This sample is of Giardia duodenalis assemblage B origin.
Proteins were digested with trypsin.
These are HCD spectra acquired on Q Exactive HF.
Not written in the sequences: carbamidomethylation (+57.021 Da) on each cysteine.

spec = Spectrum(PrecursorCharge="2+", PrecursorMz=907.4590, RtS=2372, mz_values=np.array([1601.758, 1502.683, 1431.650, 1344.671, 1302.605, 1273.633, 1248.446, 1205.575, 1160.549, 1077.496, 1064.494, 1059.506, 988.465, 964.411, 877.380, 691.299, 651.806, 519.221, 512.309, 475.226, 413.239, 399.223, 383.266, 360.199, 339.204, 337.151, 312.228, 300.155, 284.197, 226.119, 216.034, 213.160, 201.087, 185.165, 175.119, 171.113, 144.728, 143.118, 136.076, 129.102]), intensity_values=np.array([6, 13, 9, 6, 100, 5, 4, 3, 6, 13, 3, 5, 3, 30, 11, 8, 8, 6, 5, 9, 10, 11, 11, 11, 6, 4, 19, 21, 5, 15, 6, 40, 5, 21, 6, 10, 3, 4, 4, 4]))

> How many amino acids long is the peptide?
Number of residues: 16.

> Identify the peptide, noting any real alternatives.
VIVAEPQISWTDDNAR [confident, 99%]

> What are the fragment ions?
mz,ion
1302.605,y11
213.160,b2
964.411,y8
185.165,a2
300.155,int(VAE)
312.228,b3
226.119,int(PQ)
1502.683,y13
1077.496,y9
877.380,y7
383.266,b4
360.199,y3
171.113,int(VA)
413.239,int(IVAE)
1431.650,y12
475.226,y4
691.299,y6
651.806,y11 2+
1601.758,y14
339.204,int(PQI)
175.119,y1
284.197,int(IVA)
201.087,int(AE)
512.309,b5
143.118,int(VA-CO)

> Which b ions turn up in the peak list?
b2, b3, b4 and b5.

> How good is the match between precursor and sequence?
The theoretical m/z is 907.4576, which gives an error of +1.6 ppm.

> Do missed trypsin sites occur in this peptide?
Count: 0.